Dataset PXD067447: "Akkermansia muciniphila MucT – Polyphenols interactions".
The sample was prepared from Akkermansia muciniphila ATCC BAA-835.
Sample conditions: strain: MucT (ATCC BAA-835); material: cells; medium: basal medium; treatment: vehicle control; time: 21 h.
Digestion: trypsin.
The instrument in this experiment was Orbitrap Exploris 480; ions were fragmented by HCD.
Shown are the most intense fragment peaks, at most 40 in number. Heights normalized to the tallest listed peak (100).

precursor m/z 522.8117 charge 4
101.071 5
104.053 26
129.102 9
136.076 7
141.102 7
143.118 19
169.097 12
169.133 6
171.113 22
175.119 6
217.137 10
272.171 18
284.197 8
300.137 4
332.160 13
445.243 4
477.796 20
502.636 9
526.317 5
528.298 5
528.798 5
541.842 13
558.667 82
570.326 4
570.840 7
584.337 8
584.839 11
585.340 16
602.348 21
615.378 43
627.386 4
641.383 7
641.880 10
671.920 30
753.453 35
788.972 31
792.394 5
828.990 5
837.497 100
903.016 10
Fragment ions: 104.05 imm M, 136.08 imm Y, 141.10 int PA-CO, 143.12 a2+, 169.10 int PA, 171.11 b2+, 175.12 y1+, 284.20 b3+, 300.14 int MPA, 332.16 int PAY, 445.24 int PAYI, 477.80 y9++, 502.64 y13+++, 526.32 y14+++, 541.84 y10++, 558.67 y15+++, 602.35 y16+++, 615.38 y11++, 627.39 y6-NH3+, 671.92 y12++, 753.45 y13++, 788.97 y14++, 828.99 y15-NH3++, 837.50 y15++, 903.02 y16++
Best candidate: IGIMPAYIFKPGRIGIVSR
Estimated confidence: very strong
Molecular formula: C98H162N26O22S; Calculated monoisotopic mass: 2087.2078 Da; Precursor mass error: +4.7 ppm; Matched intensity: 81%; Cleavages seen: 10 of 18; Protein match: Succinate--CoA ligase [ADP-forming] subunit alpha (sucD, B2UMH4); Protein positions: 137-155; Species: Akkermansia muciniphila; Precursor neutral mass: 2087.218 Da; Residues the ladder does not order: I1-G2, P11-S18